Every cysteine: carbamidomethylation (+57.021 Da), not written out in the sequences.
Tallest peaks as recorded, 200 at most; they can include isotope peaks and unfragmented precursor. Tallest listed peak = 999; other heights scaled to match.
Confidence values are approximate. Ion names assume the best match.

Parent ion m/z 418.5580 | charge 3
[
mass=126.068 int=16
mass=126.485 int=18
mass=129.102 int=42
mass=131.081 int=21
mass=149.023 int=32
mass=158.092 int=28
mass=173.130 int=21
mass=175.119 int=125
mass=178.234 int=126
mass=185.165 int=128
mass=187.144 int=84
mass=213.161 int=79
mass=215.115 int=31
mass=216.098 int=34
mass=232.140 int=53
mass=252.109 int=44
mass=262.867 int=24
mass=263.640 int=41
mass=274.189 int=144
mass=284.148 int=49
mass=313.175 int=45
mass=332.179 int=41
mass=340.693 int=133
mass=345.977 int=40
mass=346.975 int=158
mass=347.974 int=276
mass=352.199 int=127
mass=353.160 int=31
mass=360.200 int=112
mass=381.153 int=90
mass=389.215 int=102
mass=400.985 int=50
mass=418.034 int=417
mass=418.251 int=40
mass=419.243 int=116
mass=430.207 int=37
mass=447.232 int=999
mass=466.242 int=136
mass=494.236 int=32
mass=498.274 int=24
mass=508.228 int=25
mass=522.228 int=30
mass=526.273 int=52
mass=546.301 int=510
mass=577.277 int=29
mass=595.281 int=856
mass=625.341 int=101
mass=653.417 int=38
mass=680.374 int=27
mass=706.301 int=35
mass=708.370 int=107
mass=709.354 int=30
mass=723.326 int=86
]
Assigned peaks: 447.232 [y4], 595.281 [b5], 546.301 [y5], 466.242 [b4], 185.165 [internal-IV-CO], 352.199 [b3], 175.119 [y1], 360.200 [y3], 708.370 [b6], 381.153 [internal-HNE], 187.144 [a2], 213.161 [internal-IV], 232.140 [y2], 252.109 [internal-HN], 430.207 [y4-NH3], 216.098 [internal-SQ], 494.236 [internal-LHNE], 215.115 [y2-NH3], 577.277 [b5-H2O], 158.092 [y1-NH3], 680.374 [a6]
Call: TLHNEIVSQGR
Confidence: secure, 99%
Competing matches: none in contention
Modified residues: none
Chemical formula: C52H88N18O18
Calculated monoisotopic mass: 1252.6524 Da
Intensity explained: 60%
Backbone bonds with an ion: 8 of 10
Protein: Uncharacterized protein LOC113494126 isoform X1 (LOC113494126, A0A7E5VIJ3)
Precursor neutral mass: 1252.652 Da
Stretches of unproven order: T1-H3

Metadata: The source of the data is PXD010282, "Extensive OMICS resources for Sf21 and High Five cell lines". The study's record names Spodoptera frugiperda and Trichoplusia ni. Experimental condition: strain: High Five; material: cells; extract: tryptic peptides, high pH reversed-phase prefractionated; method: MaxQuant Andromeda peak list, HCD FTMS. The peptides result from digestion with trypsin. Charge deconvolution was applied to those fragments whose charge was readable.